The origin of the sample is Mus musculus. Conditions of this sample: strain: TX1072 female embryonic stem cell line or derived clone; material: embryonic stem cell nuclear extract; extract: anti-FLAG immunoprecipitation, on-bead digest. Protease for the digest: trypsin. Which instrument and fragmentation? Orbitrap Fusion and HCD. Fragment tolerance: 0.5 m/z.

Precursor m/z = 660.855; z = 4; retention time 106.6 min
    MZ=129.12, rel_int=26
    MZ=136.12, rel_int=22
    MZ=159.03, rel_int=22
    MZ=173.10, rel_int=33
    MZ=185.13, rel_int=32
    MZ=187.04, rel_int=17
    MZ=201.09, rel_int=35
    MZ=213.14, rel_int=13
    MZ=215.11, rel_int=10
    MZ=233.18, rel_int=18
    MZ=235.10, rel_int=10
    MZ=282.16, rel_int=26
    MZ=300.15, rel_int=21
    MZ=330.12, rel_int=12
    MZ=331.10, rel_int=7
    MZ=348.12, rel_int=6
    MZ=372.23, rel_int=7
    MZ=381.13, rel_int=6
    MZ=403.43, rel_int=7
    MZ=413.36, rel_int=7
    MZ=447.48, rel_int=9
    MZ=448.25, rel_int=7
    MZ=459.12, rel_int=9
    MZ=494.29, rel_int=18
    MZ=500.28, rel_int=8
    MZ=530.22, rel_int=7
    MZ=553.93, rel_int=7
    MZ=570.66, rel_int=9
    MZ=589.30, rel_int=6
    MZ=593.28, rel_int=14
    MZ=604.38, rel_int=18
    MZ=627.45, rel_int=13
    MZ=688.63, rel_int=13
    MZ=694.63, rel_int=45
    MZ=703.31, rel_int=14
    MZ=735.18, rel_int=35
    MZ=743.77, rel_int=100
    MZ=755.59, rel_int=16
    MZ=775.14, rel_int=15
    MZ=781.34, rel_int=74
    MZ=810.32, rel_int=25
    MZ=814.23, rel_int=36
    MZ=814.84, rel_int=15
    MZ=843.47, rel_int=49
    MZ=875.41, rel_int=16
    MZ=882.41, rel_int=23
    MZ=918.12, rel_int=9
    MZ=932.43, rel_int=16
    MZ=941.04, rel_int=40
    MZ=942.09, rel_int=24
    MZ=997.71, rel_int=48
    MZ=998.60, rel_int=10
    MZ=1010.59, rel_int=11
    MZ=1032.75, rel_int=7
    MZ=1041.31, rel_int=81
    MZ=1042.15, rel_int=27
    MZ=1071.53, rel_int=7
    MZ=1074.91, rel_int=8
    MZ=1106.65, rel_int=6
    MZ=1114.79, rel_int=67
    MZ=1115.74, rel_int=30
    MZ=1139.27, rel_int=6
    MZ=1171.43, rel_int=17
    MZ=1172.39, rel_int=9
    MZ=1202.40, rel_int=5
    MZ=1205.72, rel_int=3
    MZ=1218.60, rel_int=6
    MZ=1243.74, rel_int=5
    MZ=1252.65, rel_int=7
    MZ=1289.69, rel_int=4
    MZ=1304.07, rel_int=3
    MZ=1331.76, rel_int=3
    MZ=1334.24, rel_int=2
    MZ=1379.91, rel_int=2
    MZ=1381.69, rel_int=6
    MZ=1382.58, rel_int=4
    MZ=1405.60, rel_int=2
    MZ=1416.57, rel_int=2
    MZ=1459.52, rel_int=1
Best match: ISVIFSLEELKEIEKDCAVYVGR
Posterior probability: 99%
Formula: C119H194N28O37S
Theoretical neutral mass: 2639.3880 Da
Bond coverage: 14 of 22
Protein match: Gamma-tubulin complex component 6 (Tubgcp6, G5E8P0)
Order not fixed by the main ion series: E8-L10, I13-E14, D16-A18, Y20-R23
Fragment assignments:
  494.29 y4
  593.28 y5
  882.41 y8
  1010.59 y9
  1252.65 y11
  1381.69 y12
  755.59 y13 2+
  941.04 y16 2+
  997.71 y17 2+
  1041.31 y18 2+
  1114.79 y19 2+
  743.77 y19 3+
  1171.43 y20 2+
  781.34 y20 3+
  814.23 y21 3+
  843.47 y22 3+
  201.09 b2
  300.15 b3
  413.36 b4
  215.11 y2-NH3
  282.16 b3-H2O
  173.10 a2
  694.63 y18 3+ or b12 2+
  136.12 imm Y
  1382.58 y12 isotope